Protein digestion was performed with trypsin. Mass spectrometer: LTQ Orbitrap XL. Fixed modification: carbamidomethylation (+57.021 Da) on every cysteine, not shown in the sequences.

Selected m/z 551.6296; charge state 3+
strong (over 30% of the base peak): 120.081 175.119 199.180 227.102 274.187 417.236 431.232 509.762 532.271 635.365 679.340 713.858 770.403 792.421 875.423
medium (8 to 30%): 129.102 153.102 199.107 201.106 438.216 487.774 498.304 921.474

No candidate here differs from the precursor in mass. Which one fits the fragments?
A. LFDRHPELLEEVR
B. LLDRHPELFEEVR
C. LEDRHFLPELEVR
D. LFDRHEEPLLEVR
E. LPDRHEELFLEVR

LLDRHPELFEEVR, choice B.

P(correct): 0.99
Assigned peaks: y1 +R (175.119) | y2 +V (274.187) | y4 +EE (532.271) | y5 +F (679.340) | y6 +L (792.421) | y7 +E (921.474) | y8 2+ +P (509.762) | y11 2+ +DRH (713.858) | y12 2+ +L (770.403) | b4 (498.304) | b5 +H (635.365) | b7 2+ +PE (431.232) | b8 2+ +L (487.774) | a2 (199.180) | internal-PE-CO (199.107) | internal-PE (227.102) | F immonium (120.081)